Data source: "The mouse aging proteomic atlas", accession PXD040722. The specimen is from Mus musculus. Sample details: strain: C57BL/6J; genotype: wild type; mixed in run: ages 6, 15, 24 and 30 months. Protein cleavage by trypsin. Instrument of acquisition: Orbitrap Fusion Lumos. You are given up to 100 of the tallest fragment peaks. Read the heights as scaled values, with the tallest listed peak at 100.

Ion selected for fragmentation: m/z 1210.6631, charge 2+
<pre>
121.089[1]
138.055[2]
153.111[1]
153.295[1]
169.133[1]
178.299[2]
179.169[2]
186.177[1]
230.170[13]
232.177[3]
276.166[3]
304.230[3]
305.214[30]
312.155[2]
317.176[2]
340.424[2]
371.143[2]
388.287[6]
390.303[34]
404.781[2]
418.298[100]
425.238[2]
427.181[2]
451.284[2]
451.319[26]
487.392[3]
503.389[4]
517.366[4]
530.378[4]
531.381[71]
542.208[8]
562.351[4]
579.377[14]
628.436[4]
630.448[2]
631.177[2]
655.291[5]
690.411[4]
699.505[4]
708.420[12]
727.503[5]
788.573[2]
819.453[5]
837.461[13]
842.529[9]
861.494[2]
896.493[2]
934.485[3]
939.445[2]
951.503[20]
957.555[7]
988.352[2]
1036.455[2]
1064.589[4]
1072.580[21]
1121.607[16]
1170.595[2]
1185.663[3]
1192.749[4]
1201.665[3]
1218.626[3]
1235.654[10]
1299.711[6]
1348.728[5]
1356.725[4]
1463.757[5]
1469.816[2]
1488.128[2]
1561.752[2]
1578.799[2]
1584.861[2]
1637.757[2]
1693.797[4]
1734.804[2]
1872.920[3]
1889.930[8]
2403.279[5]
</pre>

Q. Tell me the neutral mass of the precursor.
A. Result 2419.312 Da; calc: (m/z − 1.00728) × 2.

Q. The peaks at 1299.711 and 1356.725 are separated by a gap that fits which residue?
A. They sit 57.014 apart, and that matches glycine (G) (residue mass 57.021).

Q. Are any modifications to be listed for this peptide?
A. Yes, the peptide carries a TMTpro tag on the N-terminus and a TMTpro tag on K16.

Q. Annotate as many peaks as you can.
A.
- y1 +K[+304.2071], 451.319
- y2 +Q, 579.377
- y3 +E, 708.420
- y4 +E, 837.461
- y5 +N, 951.503
- y6 +L, 1064.589
- y7 +G, 1121.607
- y8 +N, 1235.654
- y9 +I, 1348.728
- y10 +D, 1463.757
- y11 +D, 1578.799
- y14 +PVD, 1889.930
- b1 +[+304.2071]-I, 418.298
- b2 +L, 531.381
- b3 +P, 628.436
- b4 +V, 727.503
- b5 +D, 842.529
- b6 +D, 957.555
- b7 +D, 1072.580
- b8 +I, 1185.663
- b9 +N, 1299.711
- b10 +G, 1356.725
- b11 +L, 1469.816
- y2-NH3, 562.351
- y3-H2O, 690.411
- y4-H2O, 819.453
- y5-NH3, 934.485
- y8-NH3, 1218.626
- y11-NH3, 1561.752
- y14-NH3, 1872.920
- a1, 390.303
- a2, 503.389
- a4, 699.505
- precursor-H2O++, 1201.665
- internal-PVD, 312.155
- internal-LPVD, 425.238
- internal-PVDD, 427.181
- internal-PVDDD, 542.208
- internal-PVDDDI, 655.291
- cleaved tag, 305.214

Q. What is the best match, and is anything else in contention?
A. [+304.2071]-ILPVDDDINGLNEEQK[+304.2071], probability 99%

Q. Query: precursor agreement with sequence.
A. Computed m/z 1210.6619, giving +1.0 ppm error.

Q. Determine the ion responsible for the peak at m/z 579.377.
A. m/z 579.377 is due to y2, that is, the last 2 residues (QK), charge 1+.

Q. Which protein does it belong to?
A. Isovaleryl-CoA dehydrogenase, mitochondrial (Ivd, Q9JHI5), residues 33 to 48.

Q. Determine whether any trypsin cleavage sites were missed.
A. The peptide contains none.